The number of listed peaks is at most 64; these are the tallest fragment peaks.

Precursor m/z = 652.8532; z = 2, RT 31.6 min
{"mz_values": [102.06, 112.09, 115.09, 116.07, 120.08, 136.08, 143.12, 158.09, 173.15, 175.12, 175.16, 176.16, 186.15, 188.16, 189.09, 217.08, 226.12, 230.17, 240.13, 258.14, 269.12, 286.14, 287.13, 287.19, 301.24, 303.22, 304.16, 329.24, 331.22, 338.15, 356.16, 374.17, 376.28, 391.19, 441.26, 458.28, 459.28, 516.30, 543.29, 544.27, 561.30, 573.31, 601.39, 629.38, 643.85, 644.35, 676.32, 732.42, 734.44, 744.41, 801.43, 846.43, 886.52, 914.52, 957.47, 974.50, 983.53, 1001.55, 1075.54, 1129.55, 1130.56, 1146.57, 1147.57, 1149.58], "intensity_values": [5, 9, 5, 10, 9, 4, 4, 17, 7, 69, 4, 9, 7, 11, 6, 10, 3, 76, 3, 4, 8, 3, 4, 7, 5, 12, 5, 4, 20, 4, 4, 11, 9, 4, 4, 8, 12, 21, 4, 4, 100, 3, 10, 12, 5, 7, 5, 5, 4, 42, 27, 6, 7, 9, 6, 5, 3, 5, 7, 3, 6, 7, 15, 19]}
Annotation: y1 +R 175.12 | y2 +E 304.16 | y3 +S 391.19 | y5 +GL 561.30 | y6 +D 676.32 | y8 +GL 846.43 | y9 +Q 974.50 | b1 +[TMT6plex]-T 331.22 | b2 +Q 459.28 | b3 +G 516.30 | b4 +L 629.38 | b5 +D 744.41 | b6 +G 801.43 | b7 +L 914.52 | b8 +S 1001.55 | y1-NH3 158.09 | y2-NH3 287.13 | y3-NH3 374.17 | y5-H2O 543.29 | y5-NH3 544.27 | y9-NH3 957.47 | b2-H2O 441.26 | b8-H2O 983.53 | a1 303.22 | a4 601.39 | a7 886.52 | p-H2O^2 643.85 | p-NH3^2 644.35 | int. SE-CO 189.09 | int. SE 217.08 | int. GLS-H2O 240.13 | int. GLS 258.14 | int. GLD 286.14 | imm E 102.06 | imm R-NH3 112.09 | cleaved tag 230.17
Sequences that fit:
- [TMT6plex]-TQGLDGLSER 99%
Modified residues: a TMT 6/10/11-plex tag on the N-terminus | Calculated monoisotopic mass: 1303.6935 Da | Precursor mass error: -1.3 ppm | Matched intensity: 74% | Bond coverage: 9 of 9 | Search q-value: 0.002 | Precursor neutral mass: 1303.692 Da | Order not fixed by the main ion series: none

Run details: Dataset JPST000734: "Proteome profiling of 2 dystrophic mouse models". Sample species: Mus musculus. The sample: strain: C57BL/6 background; material: tibialis anterior muscle; health: mixed: healthy and Duchenne muscular dystrophy models; multiplexed genotypes: wild type, mdx, mdx52 (3 mice each); fraction: IEF fraction 37. The digest was prepared with trypsin. Acquisition: HCD on Q Exactive.